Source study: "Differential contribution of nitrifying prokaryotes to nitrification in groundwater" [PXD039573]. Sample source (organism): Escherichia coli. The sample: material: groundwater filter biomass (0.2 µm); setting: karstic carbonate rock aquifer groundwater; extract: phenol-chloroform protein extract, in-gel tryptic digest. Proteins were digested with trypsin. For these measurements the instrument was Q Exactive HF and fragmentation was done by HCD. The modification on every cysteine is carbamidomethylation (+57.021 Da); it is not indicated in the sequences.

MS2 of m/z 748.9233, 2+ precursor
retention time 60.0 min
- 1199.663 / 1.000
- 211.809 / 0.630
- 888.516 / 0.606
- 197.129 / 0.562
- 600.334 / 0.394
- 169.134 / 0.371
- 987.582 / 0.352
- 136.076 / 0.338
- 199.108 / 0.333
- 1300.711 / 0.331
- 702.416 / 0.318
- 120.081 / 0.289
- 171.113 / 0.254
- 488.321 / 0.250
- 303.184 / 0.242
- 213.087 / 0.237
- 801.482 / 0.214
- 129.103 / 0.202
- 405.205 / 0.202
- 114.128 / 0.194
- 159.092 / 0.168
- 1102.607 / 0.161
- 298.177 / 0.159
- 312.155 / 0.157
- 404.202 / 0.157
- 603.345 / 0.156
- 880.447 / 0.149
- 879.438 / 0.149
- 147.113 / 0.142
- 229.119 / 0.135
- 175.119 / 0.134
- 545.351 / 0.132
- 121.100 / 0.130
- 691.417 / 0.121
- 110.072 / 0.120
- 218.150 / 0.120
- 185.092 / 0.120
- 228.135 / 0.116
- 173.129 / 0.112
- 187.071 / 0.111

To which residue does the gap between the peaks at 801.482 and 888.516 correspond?
The match is serine (S): gap 87.034, residue mass 87.032.

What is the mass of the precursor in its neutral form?
Mass (neutral) 1495.832 Da, computed as (m/z − 1.00728) × 2.

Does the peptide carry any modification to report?
Yes. Modification list: deamidation on N5.

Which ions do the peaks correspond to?
mz,ion
175.119,y1 +R
488.321,y4 +LTV
603.345,y5 +D
702.416,y6 +V
801.482,y7 +V
888.516,y8 +S
987.582,y9 +V
1102.607,y10 +N(deam)
1199.663,y11 +P
600.334,y11^2
1300.711,y12 +T
197.129,b2 +VP
298.177,b3 +T
169.134,a2
171.113,PT-CO internal
185.092,PN(deam)-CO internal
199.108,PT internal
213.087,PN(deam) internal
229.119,DL internal
312.155,PN(deam)V internal

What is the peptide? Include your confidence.
  VPTPN(deam)VSVVDLTVR [99%]